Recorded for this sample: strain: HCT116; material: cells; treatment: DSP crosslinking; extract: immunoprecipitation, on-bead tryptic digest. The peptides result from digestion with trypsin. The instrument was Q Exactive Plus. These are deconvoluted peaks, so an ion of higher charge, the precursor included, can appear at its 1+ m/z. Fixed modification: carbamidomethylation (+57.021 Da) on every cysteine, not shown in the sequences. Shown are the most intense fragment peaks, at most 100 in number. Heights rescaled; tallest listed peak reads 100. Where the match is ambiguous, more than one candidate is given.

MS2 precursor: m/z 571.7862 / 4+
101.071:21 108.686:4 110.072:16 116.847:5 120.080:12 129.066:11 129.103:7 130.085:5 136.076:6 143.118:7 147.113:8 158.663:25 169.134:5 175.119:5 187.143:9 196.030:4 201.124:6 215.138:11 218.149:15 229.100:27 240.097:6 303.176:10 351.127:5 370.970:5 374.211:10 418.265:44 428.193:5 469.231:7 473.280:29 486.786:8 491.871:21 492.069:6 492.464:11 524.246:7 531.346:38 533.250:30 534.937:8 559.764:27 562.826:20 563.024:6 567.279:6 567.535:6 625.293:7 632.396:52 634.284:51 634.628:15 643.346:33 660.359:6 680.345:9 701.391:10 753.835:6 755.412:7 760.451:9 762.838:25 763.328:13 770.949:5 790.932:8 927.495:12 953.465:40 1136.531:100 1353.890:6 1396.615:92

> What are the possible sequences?
EDDRVAIHEAMEQQTISIAK
How sure: 99%

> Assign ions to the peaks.
mz,ion
101.071,imm(Q)
110.072,imm(H)
129.103,y1-H2O
130.085,y1-NH3
147.113,y1
187.143,internal TI-CO
201.124,y2-NH3
215.138,internal TI
218.149,y2
418.265,y4
524.246,b9-H2O²⁺
531.346,y5
533.250,b9²⁺
559.764,b10-H2O²⁺
567.279,precursor-H2O⁴⁺
567.535,precursor-H2O⁴⁺ isotope
632.396,y6
634.284,b11²⁺
753.835,b13-H2O²⁺
760.451,y7
762.838,b13²⁺
1136.531,b10
1396.615,b12

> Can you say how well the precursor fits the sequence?
The calculated m/z is 571.7864, so the error is -0.4 ppm.